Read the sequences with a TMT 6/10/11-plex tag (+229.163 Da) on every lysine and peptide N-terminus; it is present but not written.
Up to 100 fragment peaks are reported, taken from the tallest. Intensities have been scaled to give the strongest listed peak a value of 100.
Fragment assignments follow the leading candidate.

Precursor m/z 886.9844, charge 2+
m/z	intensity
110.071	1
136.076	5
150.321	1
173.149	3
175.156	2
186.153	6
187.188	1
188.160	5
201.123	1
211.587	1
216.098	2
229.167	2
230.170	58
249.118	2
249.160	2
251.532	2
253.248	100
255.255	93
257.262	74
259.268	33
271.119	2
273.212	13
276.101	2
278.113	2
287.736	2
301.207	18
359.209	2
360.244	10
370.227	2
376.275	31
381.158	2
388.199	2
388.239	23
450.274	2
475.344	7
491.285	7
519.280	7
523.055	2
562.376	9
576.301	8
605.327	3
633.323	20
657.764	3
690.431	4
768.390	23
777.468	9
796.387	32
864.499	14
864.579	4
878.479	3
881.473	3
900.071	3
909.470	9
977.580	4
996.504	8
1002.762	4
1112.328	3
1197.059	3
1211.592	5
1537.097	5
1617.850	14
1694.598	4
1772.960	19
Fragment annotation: 376.28 -> y1 | 475.34 -> y2 | 562.38 -> y3 | 690.43 -> y4 | 777.47 -> y5 | 864.50 -> y6 | 977.58 -> y7 | 301.21 -> b1 | 388.24 -> b2 | 519.28 -> b3 | 576.30 -> b4 | 633.32 -> b5 | 796.39 -> b6 | 909.47 -> b7 | 996.50 -> b8 | 1211.59 -> b10 | 370.23 -> b2-H2O | 273.21 -> a1 | 360.24 -> a2 | 491.29 -> a3 | 605.33 -> a5 | 768.39 -> a6 | 881.47 -> a7 | 878.48 -> parent-NH3++ | 1772.96 -> parent | 276.10 -> SMG internal | 278.11 -> GGY internal | 136.08 -> imm(Y) | 230.17 -> intact tag
Plausible peptides:
1) ASMGGYISSQSVK	99%
Calculated mass: 1771.9544 Da
Precursor mass error: -0.1 ppm
Intensity explained: 48%
Cleavages seen: 12 of 12
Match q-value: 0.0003
Measured neutral mass: 1771.954 Da

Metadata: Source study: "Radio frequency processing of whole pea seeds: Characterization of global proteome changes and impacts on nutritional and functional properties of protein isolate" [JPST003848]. Sample source (organism): Lathyrus oleraceus subsp. oleraceus. Recorded for this sample: material: seed protein isolate. Digested with trypsin. The measurements were made on Q Exactive.